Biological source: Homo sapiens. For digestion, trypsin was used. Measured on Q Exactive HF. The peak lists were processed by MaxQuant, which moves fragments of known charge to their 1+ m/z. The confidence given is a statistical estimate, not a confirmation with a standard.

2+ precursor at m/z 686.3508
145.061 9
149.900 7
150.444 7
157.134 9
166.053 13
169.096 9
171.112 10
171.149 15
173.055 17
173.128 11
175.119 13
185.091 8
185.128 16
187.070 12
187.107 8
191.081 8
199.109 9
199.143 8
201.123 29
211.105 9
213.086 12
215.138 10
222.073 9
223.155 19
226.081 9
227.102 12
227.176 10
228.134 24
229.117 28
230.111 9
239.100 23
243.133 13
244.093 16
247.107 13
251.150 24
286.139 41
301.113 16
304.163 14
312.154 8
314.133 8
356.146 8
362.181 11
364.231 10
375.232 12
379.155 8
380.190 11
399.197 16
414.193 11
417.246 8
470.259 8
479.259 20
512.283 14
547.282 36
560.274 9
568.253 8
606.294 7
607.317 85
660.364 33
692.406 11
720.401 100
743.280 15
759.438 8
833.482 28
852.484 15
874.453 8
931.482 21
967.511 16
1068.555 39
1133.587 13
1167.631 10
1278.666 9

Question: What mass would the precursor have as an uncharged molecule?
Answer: 1370.687 Da, obtained as 2 × (m/z − 1.00728).

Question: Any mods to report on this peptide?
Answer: No, none to report.

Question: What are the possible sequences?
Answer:
  HIEVQILGDQYG (99%)

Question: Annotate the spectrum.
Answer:
m/z 239.100: y2
m/z 251.150: b2
m/z 380.190: b3
m/z 479.259: b4
m/z 607.317: b5
m/z 720.401: b6
m/z 833.482: b7
m/z 417.246: b7++
m/z 1133.587: b10
m/z 362.181: b3-H2O
m/z 223.155: a2
m/z 692.406: a6
m/z 286.139: int(LGD)
m/z 301.113: int(GDQ)
m/z 414.193: int(LGDQ)
m/z 470.259: int(IEVQ)

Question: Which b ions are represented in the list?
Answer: b2, b3, b4, b5, b6, b7 and b10.